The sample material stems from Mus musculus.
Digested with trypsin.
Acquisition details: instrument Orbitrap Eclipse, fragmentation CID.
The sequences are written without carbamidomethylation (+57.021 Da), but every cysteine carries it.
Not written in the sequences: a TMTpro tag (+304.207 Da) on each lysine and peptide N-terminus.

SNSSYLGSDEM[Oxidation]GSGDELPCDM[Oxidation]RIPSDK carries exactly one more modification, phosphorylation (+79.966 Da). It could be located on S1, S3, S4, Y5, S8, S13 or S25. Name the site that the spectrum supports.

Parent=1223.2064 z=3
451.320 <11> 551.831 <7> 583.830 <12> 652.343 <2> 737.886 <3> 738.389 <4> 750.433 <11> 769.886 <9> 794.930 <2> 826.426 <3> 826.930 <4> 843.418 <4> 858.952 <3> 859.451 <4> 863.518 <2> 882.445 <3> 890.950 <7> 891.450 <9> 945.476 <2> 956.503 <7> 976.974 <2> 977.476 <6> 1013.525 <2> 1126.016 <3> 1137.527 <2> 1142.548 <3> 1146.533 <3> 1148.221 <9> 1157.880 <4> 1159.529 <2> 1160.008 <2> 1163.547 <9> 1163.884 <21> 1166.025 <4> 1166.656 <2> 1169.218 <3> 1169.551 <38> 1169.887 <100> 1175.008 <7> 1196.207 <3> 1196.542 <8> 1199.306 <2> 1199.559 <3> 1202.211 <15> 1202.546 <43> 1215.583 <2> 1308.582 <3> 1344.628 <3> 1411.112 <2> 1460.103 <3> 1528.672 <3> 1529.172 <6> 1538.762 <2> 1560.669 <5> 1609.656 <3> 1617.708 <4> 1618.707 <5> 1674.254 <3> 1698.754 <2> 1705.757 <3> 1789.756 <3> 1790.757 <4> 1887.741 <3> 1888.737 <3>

Agreement with b9 at 1215.583 and b10 at 1344.628 is found for S13 but not for S8. b5 at 843.418, b6 at 956.503 and b10 at 1344.628 can be explained by S13 but not by Y5. Putting the modification on S13 matches b5 at 843.418, b6 at 956.503 and b10 at 1344.628; putting it on S4 does not. Position of the modification: S13. Written out: SNSSYLGSDEM[Oxidation]GS[Phospho]GDELPCDM[Oxidation]RIPSDK.

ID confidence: 98%
Assigned peaks: y1 (451.320) | y4 (750.433) | y5 (863.518) | y7 (1166.656) | y7 2+ (583.830) | y10 (1538.762) | y10 2+ (769.886) | y11 2+ (826.426) | y12 2+ (890.950) | y14 2+ (976.974) | b5 (843.418) | b6 (956.503) | b7 (1013.525) | b9 (1215.583) | b10 (1344.628) | b15 (1887.741) | y7-CH4SO 2+ (551.831) | y10-CH4SO 2+ (737.886) | y12-CH4SO 2+ (858.952) | b13-H3PO4 (1617.708) | b15-H3PO4 (1789.756) | y10-CH4SO 2+ iso1 (738.389) | y11 2+ iso1 (826.930) | y12-CH4SO 2+ iso1 (859.451) | y12 2+ iso1 (891.450) | b13-H3PO4 iso1 (1618.707) | b15-H3PO4 iso1 (1790.757) | b15 iso1 (1888.737)